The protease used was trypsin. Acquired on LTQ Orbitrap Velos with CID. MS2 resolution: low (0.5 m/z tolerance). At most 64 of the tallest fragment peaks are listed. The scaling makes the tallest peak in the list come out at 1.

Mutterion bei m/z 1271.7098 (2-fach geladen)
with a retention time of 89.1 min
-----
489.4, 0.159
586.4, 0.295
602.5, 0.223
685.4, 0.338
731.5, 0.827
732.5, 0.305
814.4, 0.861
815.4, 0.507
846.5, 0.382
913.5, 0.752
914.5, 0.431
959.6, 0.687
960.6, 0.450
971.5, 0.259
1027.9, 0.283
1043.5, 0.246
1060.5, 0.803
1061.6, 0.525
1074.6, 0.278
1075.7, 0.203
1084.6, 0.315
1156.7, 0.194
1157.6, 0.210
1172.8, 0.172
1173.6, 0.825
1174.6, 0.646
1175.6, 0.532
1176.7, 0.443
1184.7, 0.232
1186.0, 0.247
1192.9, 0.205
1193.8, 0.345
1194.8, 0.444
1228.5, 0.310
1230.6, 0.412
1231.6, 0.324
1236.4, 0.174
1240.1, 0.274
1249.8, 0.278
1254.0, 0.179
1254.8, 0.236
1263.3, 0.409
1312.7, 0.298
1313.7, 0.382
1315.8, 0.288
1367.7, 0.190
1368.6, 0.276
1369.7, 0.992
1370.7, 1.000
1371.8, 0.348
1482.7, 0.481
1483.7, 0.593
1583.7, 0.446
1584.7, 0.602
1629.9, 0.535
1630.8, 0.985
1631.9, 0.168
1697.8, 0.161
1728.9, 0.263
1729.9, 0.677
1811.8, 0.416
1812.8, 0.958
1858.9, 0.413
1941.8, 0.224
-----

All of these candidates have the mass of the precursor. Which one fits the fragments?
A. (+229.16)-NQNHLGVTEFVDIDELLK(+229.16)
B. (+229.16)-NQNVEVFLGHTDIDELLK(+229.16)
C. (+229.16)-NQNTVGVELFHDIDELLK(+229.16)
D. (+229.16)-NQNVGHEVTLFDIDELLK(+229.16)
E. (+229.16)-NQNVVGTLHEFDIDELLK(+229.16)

The answer is B. Matched fragment ions of the b and y series: 14 for A, 24 for B, 12 for C, 12 for D and 13 for E.

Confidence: 99%
Peak labels: 489.4 y2 | 586.4 b3 | 602.5 y3 | 685.4 b4 or y10²⁺ | 731.5 y4 | 732.5 y4 iso1 | 814.4 b5 | 815.4 b5 iso1 | 846.5 y5 | 913.5 b6 | 914.5 b6 iso1 | 959.6 y6 | 960.6 y6 iso1 | 1043.5 b7-NH3 | 1060.5 b7 | 1061.6 b7 iso1 | 1074.6 y7 | 1075.7 y7 iso1 | 1156.7 b8-NH3 | 1157.6 y8-H2O | 1173.6 b8 | 1174.6 b8 iso1 | 1230.6 b9 | 1231.6 b9 iso1 | 1312.7 y9 | 1367.7 b10 | 1369.7 y10 | 1370.7 y10 iso1 | 1482.7 y11 | 1583.7 b12 | 1629.9 y12 | 1728.9 y13 | 1811.8 b14